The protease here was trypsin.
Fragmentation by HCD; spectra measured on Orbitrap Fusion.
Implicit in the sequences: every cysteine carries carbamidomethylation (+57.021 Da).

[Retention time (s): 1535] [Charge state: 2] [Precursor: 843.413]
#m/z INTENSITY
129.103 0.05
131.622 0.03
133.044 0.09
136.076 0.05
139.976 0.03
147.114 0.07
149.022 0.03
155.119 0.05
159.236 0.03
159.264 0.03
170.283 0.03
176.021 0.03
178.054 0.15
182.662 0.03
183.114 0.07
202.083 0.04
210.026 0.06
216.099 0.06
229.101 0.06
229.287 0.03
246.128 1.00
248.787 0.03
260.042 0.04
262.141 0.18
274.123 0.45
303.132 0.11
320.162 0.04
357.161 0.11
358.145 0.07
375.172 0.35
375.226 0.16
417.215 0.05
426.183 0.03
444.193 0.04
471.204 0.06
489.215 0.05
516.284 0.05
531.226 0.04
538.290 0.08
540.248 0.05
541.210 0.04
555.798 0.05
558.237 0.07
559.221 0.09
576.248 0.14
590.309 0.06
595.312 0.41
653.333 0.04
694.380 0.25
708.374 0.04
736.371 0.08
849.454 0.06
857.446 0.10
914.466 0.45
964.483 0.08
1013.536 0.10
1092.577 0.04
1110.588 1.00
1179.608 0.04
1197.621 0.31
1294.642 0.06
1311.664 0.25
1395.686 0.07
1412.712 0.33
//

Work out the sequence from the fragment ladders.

The precursor has m/z 843.413 and charge 2+, which gives a neutral mass of 1684.811 Da.

y-ion series, C-terminus onward, starting at 19.018 (water plus a proton):
y1 147.114: +128.096 = K
y2 262.141: +115.027 = D
y3 375.226: +113.085 = L/I
y4 538.290: +163.064 = Y
y5 595.312: +57.022 = G
y6 694.380: +99.068 = V
y7 857.446: +163.066 = Y
y8 914.466: +57.020 = G
y9 1013.536: +99.070 = V
y10 1110.588: +97.052 = P
y11 1197.621: +87.033 = S
y12 1311.664: +114.043 = N
y13 1412.712: +101.048 = T
Gap between the last y ion and the whole peptide (MH+): 273.11 = maybe C(+57.02) + L/I, or S + W; order not shown

From the N-terminus, the b series, with one proton (1.007) as its origin:
b2 274.123: +273.116 = maybe C(+57.02) + L/I, or S + W; order not shown
b3 375.172: +101.049 = T
b4 489.215: +114.043 = N
b5 576.248: +87.033 = S

Combined: [273.116 Da]TNSPVGYVGYLDK. These steps give only the mass of each gap. Any L could be I.

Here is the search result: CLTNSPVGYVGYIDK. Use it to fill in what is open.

Gap 273.116 -> C[+57.0215]L (273.115)
The peptide's calculated mass is 1684.813 Da.

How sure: confident
Labelled peaks:
129.103	y1-H2O
133.044	a1
136.076	Y immonium
147.114	y1
202.083	internal NS
216.099	internal TN
246.128	a2
262.141	y2
274.123	b2
303.132	internal TNS
320.162	internal VGY
357.161	b3-H2O
375.172	b3
375.226	y3
417.215	internal PVGY
471.204	b4-H2O
489.215	b4
516.284	internal PVGYV
538.290	y4
555.798	y10^2
558.237	b5-H2O
559.221	b5-NH3
576.248	b5
590.309	y11-H2O^2
595.312	y5
694.380	y6
857.446	y7
914.466	y8
1013.536	y9
1092.577	y10-H2O
1110.588	y10
1179.608	y11-H2O
1197.621	y11
1294.642	y12-NH3
1311.664	y12
1395.686	y13-NH3
1412.712	y13